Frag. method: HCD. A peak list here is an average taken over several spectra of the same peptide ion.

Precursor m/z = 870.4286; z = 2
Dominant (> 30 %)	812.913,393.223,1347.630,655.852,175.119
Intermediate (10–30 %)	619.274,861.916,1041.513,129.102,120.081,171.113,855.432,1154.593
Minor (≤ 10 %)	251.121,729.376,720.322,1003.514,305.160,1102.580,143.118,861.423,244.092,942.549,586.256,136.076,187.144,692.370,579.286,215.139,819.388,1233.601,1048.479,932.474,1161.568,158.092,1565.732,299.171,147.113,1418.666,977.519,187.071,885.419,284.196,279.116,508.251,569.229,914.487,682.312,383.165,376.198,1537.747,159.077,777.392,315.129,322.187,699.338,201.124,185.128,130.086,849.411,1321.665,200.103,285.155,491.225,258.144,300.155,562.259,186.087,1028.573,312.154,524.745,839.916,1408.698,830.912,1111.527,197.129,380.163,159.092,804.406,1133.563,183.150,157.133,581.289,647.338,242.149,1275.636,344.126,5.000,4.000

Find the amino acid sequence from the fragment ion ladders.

Precursor at m/z 870.4286 and 2+, hence neutral mass 1738.843 Da.

The y ions, taken from the C-terminus, build up from water plus a proton (19.018):
y1 175.119: +156.101 = R
y2 322.187: +147.068 = F
y3 393.223: +71.036 = A
y4 508.251: +115.028 = D
y5 579.286: +71.035 = A
y6 692.370: +113.084 = L/I
y7 855.432: +163.062 = Y
y8 1041.513: +186.081 = W
y9 1154.593: +113.080 = L/I
MH+ minus the last y ion: 585.26 = a gap, not read here

b series, N-terminal residue first, counted from a proton (1.007):
b ion 187.071: +186.064 = a mass that would fit W, or A + D, or E + G
b ion 244.092: +57.021 = G
b ion 315.129: +71.037 = A
b ion 586.256: +271.127 = a mass that would fit D + R
b ion 699.338: +113.082 = L/I
b ion 885.419: +186.081 = W
b ion 1048.479: +163.060 = Y
b ion 1161.568: +113.089 = L/I
b ion 1347.630: +186.062 = a mass that would fit W, or A + D, or E + G
b ion 1418.666: +71.036 = A
b ion 1565.732: +147.066 = F
Step from the final b ion to the whole peptide (MH+ - H2O): 156.11 = R

The steps fix (186.064 Da)GA(271.127 Da)LWYLADAFR, where a mass stands for residues that they leave open. I and L are not distinguished.

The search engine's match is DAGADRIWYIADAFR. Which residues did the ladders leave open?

DA weighs 186.064, for the gap of 186.064.
DR weighs 271.128, for the gap of 271.127.
The whole peptide comes to 1738.843 Da, against 1738.843 measured.

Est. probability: 99%
Interpreted peaks: 120.081 is imm(F); 136.076 is imm(Y); 157.133 is internal IA-CO; 158.092 is y1-NH3; 159.077 is a2; 159.092 is imm(W); 175.119 is y1; 185.128 is internal IA; 187.071 is b2; 200.103 is internal AGA; 244.092 is b3; 300.155 is internal IAD; 305.160 is y2-NH3; 315.129 is b4; 322.187 is y2; 376.198 is y3-NH3; 393.223 is y3; 491.225 is y4-NH3; 508.251 is y4; 524.745 is b9++; 562.259 is y5-NH3; 569.229 is b6-NH3; 579.286 is y5; 581.289 is b10++; 586.256 is b6; 647.338 is y10-NH3++; 655.852 is y10++; 682.312 is b7-NH3; 692.370 is y6; 699.338 is b7; 777.392 is y13++; 804.406 is y14-NH3++; 812.913 is y14++; 855.432 is y7; 861.423 is parent-H2O++; 861.916 is parent-NH3++; 885.419 is b8; 1041.513 is y8; 1048.479 is b9; 1133.563 is a10; 1154.593 is y9; 1161.568 is b10; 1347.630 is b12; 1408.698 is y11-NH3; 1418.666 is b13; 1537.747 is a14; 1565.732 is b14